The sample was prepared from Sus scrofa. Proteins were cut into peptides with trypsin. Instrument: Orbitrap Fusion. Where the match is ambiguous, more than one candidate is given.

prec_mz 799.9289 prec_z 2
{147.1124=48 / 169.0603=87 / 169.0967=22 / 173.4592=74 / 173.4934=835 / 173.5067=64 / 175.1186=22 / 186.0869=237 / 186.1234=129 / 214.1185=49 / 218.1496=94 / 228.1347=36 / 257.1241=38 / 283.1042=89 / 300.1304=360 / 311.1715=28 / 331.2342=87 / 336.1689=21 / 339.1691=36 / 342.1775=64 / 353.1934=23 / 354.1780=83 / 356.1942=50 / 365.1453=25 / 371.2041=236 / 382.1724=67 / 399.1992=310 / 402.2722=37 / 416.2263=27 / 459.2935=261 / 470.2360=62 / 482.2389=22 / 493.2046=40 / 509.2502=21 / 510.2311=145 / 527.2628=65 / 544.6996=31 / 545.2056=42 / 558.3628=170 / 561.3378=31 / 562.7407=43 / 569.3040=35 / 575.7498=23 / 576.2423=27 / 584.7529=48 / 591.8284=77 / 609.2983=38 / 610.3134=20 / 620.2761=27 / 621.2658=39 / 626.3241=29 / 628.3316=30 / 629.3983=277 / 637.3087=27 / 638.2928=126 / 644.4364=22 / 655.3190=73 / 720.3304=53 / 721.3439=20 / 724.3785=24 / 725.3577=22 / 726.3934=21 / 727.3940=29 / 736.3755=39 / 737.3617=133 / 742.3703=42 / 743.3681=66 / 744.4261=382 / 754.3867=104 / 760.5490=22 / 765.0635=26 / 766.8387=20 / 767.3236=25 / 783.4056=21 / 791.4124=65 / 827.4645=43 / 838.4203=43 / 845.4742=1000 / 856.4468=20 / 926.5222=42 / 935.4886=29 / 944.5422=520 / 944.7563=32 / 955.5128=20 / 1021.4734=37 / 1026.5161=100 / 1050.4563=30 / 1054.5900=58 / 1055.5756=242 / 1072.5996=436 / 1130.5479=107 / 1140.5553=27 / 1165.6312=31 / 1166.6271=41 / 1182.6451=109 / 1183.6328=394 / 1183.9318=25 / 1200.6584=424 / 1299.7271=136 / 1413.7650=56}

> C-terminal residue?
That is lysine (K).

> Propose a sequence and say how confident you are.
GQNVQQVTN[Deamidated]AVGALAK (99%)

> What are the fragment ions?
147.1124: y_1; 169.0603: b_2-NH3; 186.0869: b_2; 186.1234: int(NV-CO); 214.1185: int(NV); 218.1496: y_2; 228.1347: int(VQ); 257.1241: int(QQ); 283.1042: b_3-NH3; 300.1304: b_3; 331.2342: y_3; 342.1775: int(QNV); 356.1942: int(VQQ); 371.2041: a_4; 382.1724: b_4-NH3; 399.1992: b_4; 402.2722: y_4; 459.2935: y_5; 470.2360: int(QNVQ); 509.2502: b_5-H2O; 510.2311: b_5-NH3; 527.2628: b_5; 558.3628: y_6; 591.8284: y_12-H2O++; 629.3983: y_7; 637.3087: b_6-H2O; 638.2928: b_6-NH3; 655.3190: b_6; 726.3934: a_7; 727.3940: y_8-NH3; 736.3755: b_7-H2O; 737.3617: b_7-NH3; 744.4261: y_8; 754.3867: b_7; 791.4124: precursor-NH3++; 827.4645: y_9-H2O; 845.4742: y_9; 944.5422: y_10; 1054.5900: y_11-H2O; 1055.5756: y_11-NH3; 1072.5996: y_11; 1140.5553: b_11; 1182.6451: y_12-H2O; 1183.6328: y_12-NH3; 1200.6584: y_12; 1299.7271: y_13; 1413.7650: y_14

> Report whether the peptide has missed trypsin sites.
None were missed.

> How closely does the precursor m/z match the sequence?
We calculate m/z 799.9285, so the error is +0.5 ppm.